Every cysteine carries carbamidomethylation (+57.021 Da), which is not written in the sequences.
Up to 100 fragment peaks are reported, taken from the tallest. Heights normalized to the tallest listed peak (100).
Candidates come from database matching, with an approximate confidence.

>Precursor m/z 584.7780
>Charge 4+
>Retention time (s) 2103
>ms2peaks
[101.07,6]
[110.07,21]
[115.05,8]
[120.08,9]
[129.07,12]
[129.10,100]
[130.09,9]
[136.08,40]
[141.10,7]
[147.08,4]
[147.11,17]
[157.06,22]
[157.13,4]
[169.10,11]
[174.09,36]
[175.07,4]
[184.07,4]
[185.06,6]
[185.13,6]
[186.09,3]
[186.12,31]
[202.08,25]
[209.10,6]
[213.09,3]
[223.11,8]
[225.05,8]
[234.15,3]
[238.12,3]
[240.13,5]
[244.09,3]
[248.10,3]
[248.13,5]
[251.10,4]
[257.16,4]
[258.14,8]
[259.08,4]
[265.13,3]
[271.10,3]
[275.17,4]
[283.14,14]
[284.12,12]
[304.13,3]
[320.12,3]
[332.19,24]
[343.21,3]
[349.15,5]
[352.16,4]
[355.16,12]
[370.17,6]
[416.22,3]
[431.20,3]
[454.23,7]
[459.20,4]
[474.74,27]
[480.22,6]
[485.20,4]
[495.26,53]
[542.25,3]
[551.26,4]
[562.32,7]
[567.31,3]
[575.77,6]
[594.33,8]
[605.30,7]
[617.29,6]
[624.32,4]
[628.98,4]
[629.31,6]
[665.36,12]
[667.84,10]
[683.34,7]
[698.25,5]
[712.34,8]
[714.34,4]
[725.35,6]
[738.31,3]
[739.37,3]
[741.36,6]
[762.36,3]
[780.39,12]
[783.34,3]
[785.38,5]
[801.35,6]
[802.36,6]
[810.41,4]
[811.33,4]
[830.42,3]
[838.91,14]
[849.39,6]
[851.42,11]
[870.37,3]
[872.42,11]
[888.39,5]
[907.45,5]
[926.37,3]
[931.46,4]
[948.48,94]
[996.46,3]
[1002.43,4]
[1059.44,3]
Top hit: NSSYAHGGLDSNGKPADAVYGQK [very high]
Modifications: none
Formula: C99H150N30O36
Precursor error: -0.0 ppm
Matched intensity: 78%
Taxon: Mus musculus
Neutral mass: 2335.083 Da
Identified fragments: y1 147.11, y2 275.17, y3 332.19, y4 495.26, y4²⁺ 248.13, y5 594.33, y6 665.36, y7 780.39, y8 851.42, y9 948.48, y9²⁺ 474.74, y12²⁺ 624.32, y13²⁺ 667.84, y14²⁺ 725.35, y16²⁺ 810.41, y17²⁺ 838.91, y18²⁺ 907.45, y18³⁺ 605.30, y19³⁺ 628.98, y20³⁺ 683.34, y21³⁺ 712.34, y22³⁺ 741.36, b2 202.08, b10 1002.43, y1-H2O 129.10, y1-NH3 130.09, y2-H2O 257.16, y2-NH3 258.14, y9-NH3 931.46, b2-H2O 184.07, b2-NH3 185.06, b3-H2O 271.10, b9-NH3 870.37, a2 174.09, int(GG) 115.05, int(PA-CO) 141.10, int(SS-CO) 147.08, int(SS-H2O) 157.06, int(PA) 169.10, int(SS) 175.07, int(GQ) 186.09, int(GK) 186.12, int(AH) 209.10, int(SY-CO) 223.11, int(SY) 251.10, int(PAD) 284.12, int(YGQ) 349.15, int(PADA) 355.16, int(PADAV) 454.23, int(SYAH) 459.20, int(PADAVY) 617.29, immonium Q 101.07, immonium H 110.07, immonium Y 136.08, y19³⁺ iso1 629.31

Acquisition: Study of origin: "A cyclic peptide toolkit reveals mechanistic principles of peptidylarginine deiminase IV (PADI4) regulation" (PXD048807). Sample from Mus musculus. Recorded for this sample: strain: E14 mouse embryonic stem cells; material: cell lysate; genotype: stable expression of human PADI4; extract: cyclic peptide pull-down. Peptides were generated by digestion with trypsin. Tandem mass spectra were obtained on Q Exactive by means of HCD fragmentation.